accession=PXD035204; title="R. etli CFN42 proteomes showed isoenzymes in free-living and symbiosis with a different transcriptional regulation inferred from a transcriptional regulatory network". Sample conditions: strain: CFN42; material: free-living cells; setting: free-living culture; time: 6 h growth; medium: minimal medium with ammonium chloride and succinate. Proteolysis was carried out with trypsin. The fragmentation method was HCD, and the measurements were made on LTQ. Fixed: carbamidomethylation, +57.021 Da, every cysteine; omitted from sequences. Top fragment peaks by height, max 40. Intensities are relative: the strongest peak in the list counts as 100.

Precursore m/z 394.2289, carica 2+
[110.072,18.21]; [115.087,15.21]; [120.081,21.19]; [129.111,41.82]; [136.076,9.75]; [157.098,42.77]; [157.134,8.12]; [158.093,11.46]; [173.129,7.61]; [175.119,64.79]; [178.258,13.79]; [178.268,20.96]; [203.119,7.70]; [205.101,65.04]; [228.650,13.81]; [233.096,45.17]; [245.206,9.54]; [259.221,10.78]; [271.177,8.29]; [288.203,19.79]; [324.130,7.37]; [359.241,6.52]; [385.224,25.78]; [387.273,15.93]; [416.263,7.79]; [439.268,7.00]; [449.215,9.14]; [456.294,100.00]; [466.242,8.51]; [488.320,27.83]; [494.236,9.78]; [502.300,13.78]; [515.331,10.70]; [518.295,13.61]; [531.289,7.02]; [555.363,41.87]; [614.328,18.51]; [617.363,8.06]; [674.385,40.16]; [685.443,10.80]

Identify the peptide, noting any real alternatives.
{"TMVPLAR": "90%"}

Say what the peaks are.
175.119: y1; 359.241: y3; 456.294: y4; 228.650: y4(2+); 555.363: y5; 233.096: b2; 158.093: y1-NH3; 439.268: y4-NH3; 205.101: a2; 385.224: precursor-H2O(2+)

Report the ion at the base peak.
Ion: y4. m/z: 456.294. Corresponds to the last 4 residues (PLAR), charge 1+.

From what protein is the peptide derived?
Malate dehydrogenase (mdh, Q2K3E9), residues 179 to 185.

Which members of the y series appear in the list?
y1, y3, y4 and y5.